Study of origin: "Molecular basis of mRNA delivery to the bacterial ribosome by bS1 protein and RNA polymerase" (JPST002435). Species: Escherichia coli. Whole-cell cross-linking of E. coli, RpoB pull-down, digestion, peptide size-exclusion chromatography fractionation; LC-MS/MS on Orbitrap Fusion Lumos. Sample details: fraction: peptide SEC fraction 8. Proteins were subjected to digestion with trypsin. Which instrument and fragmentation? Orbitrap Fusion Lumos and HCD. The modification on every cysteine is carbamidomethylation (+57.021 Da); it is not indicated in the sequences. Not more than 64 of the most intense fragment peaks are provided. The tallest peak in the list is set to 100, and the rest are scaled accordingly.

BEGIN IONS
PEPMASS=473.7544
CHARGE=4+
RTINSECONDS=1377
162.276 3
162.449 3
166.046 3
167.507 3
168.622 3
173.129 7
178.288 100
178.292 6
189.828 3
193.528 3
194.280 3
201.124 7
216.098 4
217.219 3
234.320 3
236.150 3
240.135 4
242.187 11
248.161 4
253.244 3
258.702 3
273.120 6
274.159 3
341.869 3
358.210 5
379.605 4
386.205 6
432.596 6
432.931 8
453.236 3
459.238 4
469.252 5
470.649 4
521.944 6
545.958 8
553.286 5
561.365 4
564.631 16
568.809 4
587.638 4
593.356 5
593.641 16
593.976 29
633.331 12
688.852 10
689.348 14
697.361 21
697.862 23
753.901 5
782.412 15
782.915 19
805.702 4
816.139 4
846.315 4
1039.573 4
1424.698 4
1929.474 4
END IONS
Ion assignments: [(248.161, "y2"), (561.365, "y5"), (568.809, "y10^2+"), (633.331, "y11^2+"), (697.361, "y12^2+"), (753.901, "y13^2+"), (782.412, "y14^2+"), (521.944, "y14^3+"), (564.631, "y16^3+"), (593.641, "y17^3+"), (201.124, "b2"), (386.205, "b5"), (688.852, "y12-NH3^2+"), (240.135, "b3-H2O"), (173.129, "a2"), (358.210, "a5"), (469.252, "precursor-H2O^4+"), (216.098, "int SGA"), (273.120, "int SGAG"), (593.976, "y17^3+ M+1"), (689.348, "y12-NH3^2+ M+1"), (697.862, "y12^2+ M+1"), (782.915, "y14^2+ M+1")]
ID: ISGAGIQESHVHDVTITK (secure)
Mods: none
Formula: C81H134N24O28
Precursor error: +4.5 ppm
Intensity explained: 51%
Source protein: Inosine-5'-monophosphate dehydrogenase (guaB, P0ADG8)
Location: 462-479
Observed mass: 1890.988 Da
Stretches of unproven order: G3-A4, S9-D13, V14-I16, T17-K18